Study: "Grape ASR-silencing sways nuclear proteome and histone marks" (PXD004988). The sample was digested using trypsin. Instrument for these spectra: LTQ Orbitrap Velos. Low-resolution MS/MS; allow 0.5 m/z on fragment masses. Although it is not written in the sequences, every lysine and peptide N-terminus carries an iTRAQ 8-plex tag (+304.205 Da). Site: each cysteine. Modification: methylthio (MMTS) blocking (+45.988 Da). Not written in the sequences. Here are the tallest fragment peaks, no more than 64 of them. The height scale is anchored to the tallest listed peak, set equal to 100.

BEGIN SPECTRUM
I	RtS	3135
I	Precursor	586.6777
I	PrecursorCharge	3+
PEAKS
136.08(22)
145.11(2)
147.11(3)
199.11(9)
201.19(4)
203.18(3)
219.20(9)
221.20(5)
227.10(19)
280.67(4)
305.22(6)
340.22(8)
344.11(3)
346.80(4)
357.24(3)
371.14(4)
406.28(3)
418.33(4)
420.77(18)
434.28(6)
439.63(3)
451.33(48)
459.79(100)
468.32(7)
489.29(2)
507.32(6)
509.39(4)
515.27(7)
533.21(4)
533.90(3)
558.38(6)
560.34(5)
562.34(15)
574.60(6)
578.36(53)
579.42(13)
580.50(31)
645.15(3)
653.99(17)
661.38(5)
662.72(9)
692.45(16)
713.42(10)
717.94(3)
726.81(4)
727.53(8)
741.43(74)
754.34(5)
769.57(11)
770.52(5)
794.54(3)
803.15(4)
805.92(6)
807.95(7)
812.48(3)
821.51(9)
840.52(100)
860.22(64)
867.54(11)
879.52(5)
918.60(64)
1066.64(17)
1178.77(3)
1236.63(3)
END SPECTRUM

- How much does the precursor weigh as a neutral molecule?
  With 1.00728 as the proton mass, (m/z − 1.00728) × 3 = 1757.011 Da.

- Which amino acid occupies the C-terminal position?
  K = lysine.

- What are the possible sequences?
  TTAYVPELQK [99%]

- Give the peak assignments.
  451.33 is y1, 579.42 is y2, 692.45 is y3, 346.80 is y3++, 821.51 is y4, 918.60 is y5, 459.79 is y5++, 509.39 is y6++, 406.28 is b1, 507.32 is b2, 578.36 is b3, 741.43 is b4, 840.52 is b5, 420.77 is b5++, 1066.64 is b7, 533.90 is b7++, 434.28 is y1-NH3, 562.34 is y2-NH3, 489.29 is b2-H2O, 560.34 is b3-H2O, 713.42 is a4, 580.50 is precursor-H2O+++, 136.08 is imm. Y

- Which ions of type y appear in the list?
  y1, y2, y3, y4, y5 and y6.

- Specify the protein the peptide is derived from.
  Pentatricopeptide repeat-containing protein (PCMP-E76_15, A0A438DK89), residues 150 to 159 (not unique: other genes encoding it, 2).